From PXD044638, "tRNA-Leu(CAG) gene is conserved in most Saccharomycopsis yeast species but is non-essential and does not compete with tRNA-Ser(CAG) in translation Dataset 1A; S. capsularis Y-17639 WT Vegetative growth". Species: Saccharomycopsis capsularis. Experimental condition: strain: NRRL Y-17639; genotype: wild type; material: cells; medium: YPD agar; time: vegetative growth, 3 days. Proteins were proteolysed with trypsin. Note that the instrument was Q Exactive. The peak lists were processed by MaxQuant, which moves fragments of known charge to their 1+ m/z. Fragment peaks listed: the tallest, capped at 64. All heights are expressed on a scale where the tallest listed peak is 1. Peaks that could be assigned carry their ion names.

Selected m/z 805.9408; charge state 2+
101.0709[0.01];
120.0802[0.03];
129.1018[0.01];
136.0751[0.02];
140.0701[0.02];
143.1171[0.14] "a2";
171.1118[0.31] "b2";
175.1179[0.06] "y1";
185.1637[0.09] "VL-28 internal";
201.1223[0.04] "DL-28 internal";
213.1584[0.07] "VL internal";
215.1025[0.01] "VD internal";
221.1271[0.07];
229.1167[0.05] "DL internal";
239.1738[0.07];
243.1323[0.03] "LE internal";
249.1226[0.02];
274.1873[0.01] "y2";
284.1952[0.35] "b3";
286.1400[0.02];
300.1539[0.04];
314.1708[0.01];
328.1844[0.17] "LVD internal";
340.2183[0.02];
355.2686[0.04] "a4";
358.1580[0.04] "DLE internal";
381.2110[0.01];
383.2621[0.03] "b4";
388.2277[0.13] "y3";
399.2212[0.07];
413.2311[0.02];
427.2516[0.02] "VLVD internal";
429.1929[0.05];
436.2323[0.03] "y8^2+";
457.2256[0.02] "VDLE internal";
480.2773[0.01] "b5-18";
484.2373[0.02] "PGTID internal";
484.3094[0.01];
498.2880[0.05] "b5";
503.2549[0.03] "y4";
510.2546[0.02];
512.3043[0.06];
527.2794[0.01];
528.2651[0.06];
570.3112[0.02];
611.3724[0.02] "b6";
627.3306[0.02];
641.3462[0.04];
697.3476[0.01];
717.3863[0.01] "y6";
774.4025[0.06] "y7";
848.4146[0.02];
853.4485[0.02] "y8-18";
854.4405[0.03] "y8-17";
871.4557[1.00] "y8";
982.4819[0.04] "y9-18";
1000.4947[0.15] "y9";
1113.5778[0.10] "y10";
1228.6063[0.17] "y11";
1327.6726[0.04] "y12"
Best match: AVLVDLEPGTIDNVR
ID confidence: 0.99
Modified residues: none | Formula: C70H119N19O24 | Calculated mass: 1609.8675 Da | Precursor mass error: -0.3 ppm | Matched intensity: 82% | Bond coverage: 12 of 14 | Precursor neutral mass: 1609.867 Da | Order taken from the database: A1-V2, T10-I11